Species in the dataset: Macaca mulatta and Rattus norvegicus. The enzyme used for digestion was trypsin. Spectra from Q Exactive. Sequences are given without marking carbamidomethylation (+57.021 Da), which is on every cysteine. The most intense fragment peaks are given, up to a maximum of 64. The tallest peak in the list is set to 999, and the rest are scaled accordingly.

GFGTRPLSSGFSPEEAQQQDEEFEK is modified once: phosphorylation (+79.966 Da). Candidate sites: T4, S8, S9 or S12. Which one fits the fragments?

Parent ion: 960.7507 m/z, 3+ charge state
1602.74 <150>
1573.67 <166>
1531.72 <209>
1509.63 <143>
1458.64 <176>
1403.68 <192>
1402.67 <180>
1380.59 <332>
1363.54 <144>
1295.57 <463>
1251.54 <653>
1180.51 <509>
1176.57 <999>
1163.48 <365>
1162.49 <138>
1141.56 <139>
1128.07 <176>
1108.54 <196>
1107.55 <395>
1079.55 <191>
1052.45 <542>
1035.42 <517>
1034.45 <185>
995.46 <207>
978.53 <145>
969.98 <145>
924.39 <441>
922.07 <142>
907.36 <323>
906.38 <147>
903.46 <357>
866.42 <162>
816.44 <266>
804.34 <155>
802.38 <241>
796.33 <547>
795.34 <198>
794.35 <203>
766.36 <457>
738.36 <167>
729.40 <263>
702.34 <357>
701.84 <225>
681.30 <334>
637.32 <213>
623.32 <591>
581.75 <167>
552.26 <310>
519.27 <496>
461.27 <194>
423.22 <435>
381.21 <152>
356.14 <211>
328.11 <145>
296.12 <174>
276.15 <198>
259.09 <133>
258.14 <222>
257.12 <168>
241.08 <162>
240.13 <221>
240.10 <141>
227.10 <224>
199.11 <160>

Modification site S12, peptide GFGTRPLSSGFS(ph)PEEAQQQDEEFEK. The assignment to S12 agrees with b9 at 903.46 and b11 at 1107.55, while the assignment to S9 does not. With the modification on S12 there is a fit to b8 at 816.44, b9 at 903.46 and b11 at 1107.55; with it on S8 there is not. There is a fit between b5 at 519.27, b9 at 903.46 and b11 at 1107.55 and S12, and none between b5 at 519.27, b9 at 903.46 and b11 at 1107.55 and T4.

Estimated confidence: 0.99
Interpreted peaks: y2 = 276.15, y3 = 423.22, y4 = 552.26, y5 = 681.30, y6 = 796.33, y7 = 924.39, y8 = 1052.45, y9 = 1180.51, y10 = 1251.54, y11 = 1380.59, y12 = 1509.63, b5 = 519.27, b7 = 729.40, b8 = 816.44, b9 = 903.46, b11 = 1107.55, y2-18 = 258.14, y7-18 = 906.38, y7-17 = 907.36, y8-18 = 1034.45, y8-17 = 1035.42, y9-18 = 1162.49, y9-17 = 1163.48, y9-18^2+ = 581.75, y13-17^2+ = 795.34, b12-98 = 1176.57, b13-98^2+ = 637.32, b14-98 = 1402.67, b14-98^2+ = 701.84, b15-98 = 1531.72, b15-98^2+ = 766.36, b16-98 = 1602.74, int(PE-28) = 199.11, int(PE) = 227.10, int(EE-18) = 241.08, int(QQ) = 257.12, int(EE) = 259.09, int(PEE) = 356.14, b14-98 iso1 = 1403.68